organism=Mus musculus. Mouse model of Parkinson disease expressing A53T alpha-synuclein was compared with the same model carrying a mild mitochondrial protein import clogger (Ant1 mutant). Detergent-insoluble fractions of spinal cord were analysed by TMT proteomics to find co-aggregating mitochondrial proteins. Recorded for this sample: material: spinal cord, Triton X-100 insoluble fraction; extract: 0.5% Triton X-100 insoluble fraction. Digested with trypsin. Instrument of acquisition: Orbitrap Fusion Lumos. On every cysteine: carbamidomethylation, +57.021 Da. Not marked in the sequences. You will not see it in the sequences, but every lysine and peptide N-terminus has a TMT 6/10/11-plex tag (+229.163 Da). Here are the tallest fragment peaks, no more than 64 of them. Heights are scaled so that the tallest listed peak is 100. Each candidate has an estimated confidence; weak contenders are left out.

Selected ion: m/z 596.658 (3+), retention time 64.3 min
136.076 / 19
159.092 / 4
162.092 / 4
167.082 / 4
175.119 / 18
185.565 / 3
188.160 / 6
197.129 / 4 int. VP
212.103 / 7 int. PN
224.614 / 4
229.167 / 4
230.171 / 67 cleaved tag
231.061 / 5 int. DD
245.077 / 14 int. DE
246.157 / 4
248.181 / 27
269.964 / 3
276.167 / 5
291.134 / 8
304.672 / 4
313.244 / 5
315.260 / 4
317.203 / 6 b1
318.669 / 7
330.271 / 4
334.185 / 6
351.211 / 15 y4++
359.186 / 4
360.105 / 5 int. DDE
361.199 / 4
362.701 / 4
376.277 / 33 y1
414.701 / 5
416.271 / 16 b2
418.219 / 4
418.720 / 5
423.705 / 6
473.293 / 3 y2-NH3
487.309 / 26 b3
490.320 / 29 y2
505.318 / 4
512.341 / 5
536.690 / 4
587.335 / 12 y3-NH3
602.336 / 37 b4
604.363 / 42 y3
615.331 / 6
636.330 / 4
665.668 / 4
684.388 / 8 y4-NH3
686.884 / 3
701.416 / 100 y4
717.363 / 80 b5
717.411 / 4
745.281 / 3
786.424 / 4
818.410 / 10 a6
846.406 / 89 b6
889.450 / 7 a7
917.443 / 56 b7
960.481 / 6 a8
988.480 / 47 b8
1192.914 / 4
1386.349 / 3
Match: SVADDEAAVPNNK
ID confidence: high, 99%
Lower-ranked matches: -
Monoisotopic mass: 1786.9467 Da
Intensity explained: 76%
Bonds covered: 12 of 12
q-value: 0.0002
Taxon: Mus musculus
Observed mass: 1786.952 Da
Termini: one end was not made by the enzyme